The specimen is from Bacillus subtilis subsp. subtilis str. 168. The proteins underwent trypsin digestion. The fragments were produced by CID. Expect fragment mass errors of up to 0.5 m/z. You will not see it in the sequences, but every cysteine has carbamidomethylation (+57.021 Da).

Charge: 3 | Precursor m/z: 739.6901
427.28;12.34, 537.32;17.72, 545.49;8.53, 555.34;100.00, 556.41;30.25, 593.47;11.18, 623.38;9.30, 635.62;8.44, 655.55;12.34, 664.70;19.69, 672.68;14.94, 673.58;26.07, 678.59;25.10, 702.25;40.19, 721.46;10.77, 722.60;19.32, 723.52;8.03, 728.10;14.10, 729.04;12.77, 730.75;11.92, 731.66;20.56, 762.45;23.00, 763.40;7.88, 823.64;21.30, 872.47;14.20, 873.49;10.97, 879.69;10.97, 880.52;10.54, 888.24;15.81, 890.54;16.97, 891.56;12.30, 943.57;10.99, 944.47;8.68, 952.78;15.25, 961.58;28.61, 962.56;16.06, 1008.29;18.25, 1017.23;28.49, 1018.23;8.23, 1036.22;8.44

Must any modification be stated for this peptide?
None.

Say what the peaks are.
y11 2+	545.49
y19 3+	635.62
b13 2+ or y14-H2O 2+	664.70
y14 2+	673.58
y20 3+	678.59
y21 3+	702.25
y8	762.45
y8 isotope	763.40
y17 2+	823.64
y18 2+	888.24
y9	890.54
y9 isotope	891.56
y19 2+	952.78
y10	961.58
y10 isotope	962.56
y20 2+	1017.23
b21 2+	1036.22

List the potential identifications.
* IAEEEGKDAANKAQSEAEAAGK: confident, 99%

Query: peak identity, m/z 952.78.
m/z 952.78 is due to y19 2+, that is, the last 19 residues (EEGKDAANKAQSEAEAAGK), charge 2+.

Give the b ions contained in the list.
b21.

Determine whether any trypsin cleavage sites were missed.
2 in total, after K7 and K12.

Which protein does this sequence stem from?
Isocitrate dehydrogenase [NADP] (icd, A0AAP2M0D4), residues 257 to 278.